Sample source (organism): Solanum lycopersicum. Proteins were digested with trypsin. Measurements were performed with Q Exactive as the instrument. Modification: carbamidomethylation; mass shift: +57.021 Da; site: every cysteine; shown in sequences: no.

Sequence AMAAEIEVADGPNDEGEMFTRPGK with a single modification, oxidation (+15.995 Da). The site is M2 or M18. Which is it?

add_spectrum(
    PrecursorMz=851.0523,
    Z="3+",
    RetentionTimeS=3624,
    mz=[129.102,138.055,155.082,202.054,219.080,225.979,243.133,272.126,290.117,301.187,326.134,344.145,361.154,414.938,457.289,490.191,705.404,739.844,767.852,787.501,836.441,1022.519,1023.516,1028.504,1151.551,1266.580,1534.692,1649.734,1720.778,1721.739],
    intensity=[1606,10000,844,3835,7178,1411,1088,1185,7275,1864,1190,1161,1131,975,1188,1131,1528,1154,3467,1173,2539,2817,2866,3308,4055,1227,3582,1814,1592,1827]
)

The observation of b2 at 219.080, b3 at 290.117 and y10 at 1151.551 is consistent with M2 and inconsistent with M18. M2 bears the modification, and the peptide is AM[Oxidation]AAEIEVADGPNDEGEMFTRPGK.

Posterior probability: 99%
Fragment assignments: 129.102 y1-H2O | 155.082 b2-CH4SO | 219.080 b2 | 243.133 int. EI | 272.126 int. AAE | 290.117 b3 | 301.187 y3 | 361.154 b4 | 457.289 y4 | 705.404 y6 | 767.852 y14++ | 836.441 y7 | 1022.519 y9 | 1023.516 y9 iso1 | 1151.551 y10 | 1266.580 y11 | 1534.692 y14 | 1649.734 y15